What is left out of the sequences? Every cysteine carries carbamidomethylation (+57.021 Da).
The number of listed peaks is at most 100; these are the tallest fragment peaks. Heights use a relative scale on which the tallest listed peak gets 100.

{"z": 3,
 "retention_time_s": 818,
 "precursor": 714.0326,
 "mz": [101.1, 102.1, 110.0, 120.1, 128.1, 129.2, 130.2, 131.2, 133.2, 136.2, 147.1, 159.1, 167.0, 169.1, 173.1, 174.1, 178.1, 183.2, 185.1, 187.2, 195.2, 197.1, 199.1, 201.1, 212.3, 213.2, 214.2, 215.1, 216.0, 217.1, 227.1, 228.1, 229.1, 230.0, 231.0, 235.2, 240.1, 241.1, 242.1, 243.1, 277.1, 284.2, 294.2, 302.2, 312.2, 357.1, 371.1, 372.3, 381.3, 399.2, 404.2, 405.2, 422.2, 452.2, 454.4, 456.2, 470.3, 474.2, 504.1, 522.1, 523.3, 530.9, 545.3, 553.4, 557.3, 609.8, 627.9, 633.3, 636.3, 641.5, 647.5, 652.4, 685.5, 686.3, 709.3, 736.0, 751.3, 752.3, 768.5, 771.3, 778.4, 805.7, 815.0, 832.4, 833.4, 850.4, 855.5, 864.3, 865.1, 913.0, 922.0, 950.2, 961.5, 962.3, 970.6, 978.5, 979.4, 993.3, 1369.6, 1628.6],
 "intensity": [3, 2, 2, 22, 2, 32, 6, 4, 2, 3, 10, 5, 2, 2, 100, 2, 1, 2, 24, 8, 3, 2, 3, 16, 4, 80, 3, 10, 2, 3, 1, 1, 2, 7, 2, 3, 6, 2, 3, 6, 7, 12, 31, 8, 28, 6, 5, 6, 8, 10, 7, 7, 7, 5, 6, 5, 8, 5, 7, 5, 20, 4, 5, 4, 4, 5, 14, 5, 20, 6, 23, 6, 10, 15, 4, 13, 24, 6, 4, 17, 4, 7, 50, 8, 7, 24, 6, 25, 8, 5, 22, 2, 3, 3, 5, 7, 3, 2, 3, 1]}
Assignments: 147.1 -> y1 +K; 294.2 -> y2 +F; 422.2 -> y3 +Q; 523.3 -> y4 +T; 636.3 -> y5 +L; 751.3 -> y6 +D; 850.4 -> y7 +V; 978.5 -> y8 +K; 627.9 -> y10(2+) +FE; 1369.6 -> y11 +D; 685.5 -> y11(2+); 736.0 -> y12(2+) +T; 815.0 -> y14(2+) +SA; 864.3 -> y15(2+) +V; 922.0 -> y16(2+) +D; 970.6 -> y17(2+) +P; 647.5 -> y17(3+); 201.1 -> b2 +SL; 129.2 -> y1-H2O; 277.1 -> y2-NH3; 404.2 -> y3-H2O; 405.2 -> y3-NH3; 832.4 -> y7-H2O; 686.3 -> b13-H2O(2+); 173.1 -> a2; 771.3 -> b8 or y13(2+); 120.1 -> F immonium; 752.3 -> y6 13C; 979.4 -> y8 13C
Peptide: SLPDVSATDFEKVDLTQFK
Chance of being right: 99%
Mods: none | Molecular formula: C96H150N22O33 | Share of listed intensity explained: 56% | Neutral mass: 2139.076 Da | Residues whose order the peaks leave open: S1-L2, S6-A7, F10-E11

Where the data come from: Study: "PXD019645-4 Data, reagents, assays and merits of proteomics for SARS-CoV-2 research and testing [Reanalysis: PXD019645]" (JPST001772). Proteins were subjected to digestion with trypsin. The instrument used was Orbitrap Fusion Lumos. Expect fragment mass errors of up to 0.5 m/z.